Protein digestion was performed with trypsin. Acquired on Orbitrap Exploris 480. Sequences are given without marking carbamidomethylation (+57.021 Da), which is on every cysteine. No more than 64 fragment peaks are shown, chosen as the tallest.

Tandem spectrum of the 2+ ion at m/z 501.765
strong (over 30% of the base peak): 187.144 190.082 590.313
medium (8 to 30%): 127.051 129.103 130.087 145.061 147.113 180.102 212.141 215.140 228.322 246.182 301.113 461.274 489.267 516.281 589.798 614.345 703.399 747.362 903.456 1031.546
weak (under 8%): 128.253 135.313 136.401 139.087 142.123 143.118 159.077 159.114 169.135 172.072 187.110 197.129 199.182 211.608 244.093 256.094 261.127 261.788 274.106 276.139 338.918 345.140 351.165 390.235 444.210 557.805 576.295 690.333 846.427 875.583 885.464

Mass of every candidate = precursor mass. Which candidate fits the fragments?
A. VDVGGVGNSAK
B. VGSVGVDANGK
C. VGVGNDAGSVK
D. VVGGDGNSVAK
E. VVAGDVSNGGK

C fits best. Matched fragment ions of the b and y series: 2 for A, 3 for B, 9 for C, 4 for D and 2 for E.

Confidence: 0.99
Labelled peaks:
147.113: y1 +K
246.182: y2 +V
390.235: y4 +GS
461.274: y5 +A
576.295: y6 +D
690.333: y7 +N
747.362: y8 +G
846.427: y9 +V
903.456: y10 +G
130.087: y1-NH3
139.087: b2-H2O
129.103: a2
244.093: internal DAG
301.113: internal NDA